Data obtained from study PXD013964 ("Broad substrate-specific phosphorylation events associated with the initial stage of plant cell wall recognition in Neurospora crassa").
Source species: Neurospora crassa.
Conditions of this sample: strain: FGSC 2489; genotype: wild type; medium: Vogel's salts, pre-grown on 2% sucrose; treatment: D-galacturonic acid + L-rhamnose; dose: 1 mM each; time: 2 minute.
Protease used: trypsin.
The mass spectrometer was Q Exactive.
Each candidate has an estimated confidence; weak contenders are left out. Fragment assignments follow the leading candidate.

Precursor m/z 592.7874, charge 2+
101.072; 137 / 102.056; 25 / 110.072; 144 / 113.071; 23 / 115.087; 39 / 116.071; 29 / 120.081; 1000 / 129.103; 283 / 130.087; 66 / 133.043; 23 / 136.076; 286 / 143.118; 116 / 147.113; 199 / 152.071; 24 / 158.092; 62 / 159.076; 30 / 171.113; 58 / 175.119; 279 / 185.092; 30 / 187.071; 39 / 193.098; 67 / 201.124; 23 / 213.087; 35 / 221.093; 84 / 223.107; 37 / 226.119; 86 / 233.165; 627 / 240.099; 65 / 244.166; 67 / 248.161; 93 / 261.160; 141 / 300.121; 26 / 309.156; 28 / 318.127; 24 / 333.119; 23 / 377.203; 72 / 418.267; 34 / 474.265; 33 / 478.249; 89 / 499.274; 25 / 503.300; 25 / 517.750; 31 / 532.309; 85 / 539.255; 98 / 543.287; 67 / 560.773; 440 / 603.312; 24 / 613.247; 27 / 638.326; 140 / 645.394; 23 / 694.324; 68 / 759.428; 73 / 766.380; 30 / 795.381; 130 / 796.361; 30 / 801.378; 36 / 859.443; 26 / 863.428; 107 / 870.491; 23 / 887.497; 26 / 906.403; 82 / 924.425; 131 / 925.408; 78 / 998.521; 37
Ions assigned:
y(1): 147.11
y(3): 377.20
y(4): 478.25
y(6): 694.32
y(7): 795.38
y(8): 924.43
b(2): 261.16
y(1)-H2O: 129.10
y(1)-NH3: 130.09
y(8)-H2O: 906.40
a(2): 233.17
int(ETS-H2O): 300.12
int(ETS): 318.13
immonium E: 102.06
immonium F: 120.08
Candidates:
- FLETSETTEK (0.99)
PTMs: none
Mass error: -0.5 ppm
Intensity explained: 46%
Cleavages seen: 6 of 9
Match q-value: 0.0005
Source protein: Uncharacterized protein (NCU06588, Q7S8M6)
Location: 162-171
Taxon: Neurospora crassa
Measured neutral mass: 1183.560 Da
Order taken from the database: F1-L2, S5-E6, T8-E9